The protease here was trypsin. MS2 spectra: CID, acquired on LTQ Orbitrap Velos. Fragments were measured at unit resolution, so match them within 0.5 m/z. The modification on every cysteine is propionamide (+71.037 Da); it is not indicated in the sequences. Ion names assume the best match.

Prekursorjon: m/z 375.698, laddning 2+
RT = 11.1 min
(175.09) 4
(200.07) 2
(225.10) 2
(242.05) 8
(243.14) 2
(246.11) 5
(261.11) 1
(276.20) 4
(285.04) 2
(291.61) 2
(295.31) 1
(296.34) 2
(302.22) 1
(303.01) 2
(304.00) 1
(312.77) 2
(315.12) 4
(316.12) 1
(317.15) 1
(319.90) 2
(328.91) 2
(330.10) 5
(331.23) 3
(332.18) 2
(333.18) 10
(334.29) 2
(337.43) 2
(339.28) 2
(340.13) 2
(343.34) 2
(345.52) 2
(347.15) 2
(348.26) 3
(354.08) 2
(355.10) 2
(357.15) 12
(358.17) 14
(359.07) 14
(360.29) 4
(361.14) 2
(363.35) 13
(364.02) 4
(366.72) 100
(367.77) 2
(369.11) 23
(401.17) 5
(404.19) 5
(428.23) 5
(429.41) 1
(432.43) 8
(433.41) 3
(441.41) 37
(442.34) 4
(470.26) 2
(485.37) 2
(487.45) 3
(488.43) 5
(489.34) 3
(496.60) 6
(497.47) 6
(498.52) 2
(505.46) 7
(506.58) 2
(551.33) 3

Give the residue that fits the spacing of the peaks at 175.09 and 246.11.
The gap amounts to 71.02; the matching residue is alanine (A) at residue mass 71.04.

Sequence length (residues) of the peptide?
7 residues in total.

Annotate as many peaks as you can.
p-H2O^2+ 366.72
y3 333.18
b3-NH3 330.10
y2 246.11
y4 404.19
b4-NH3 401.17
y3-H2O 315.12
y1 175.09
y5 551.33

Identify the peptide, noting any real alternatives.
QAFASAR
Probability correct: 0.90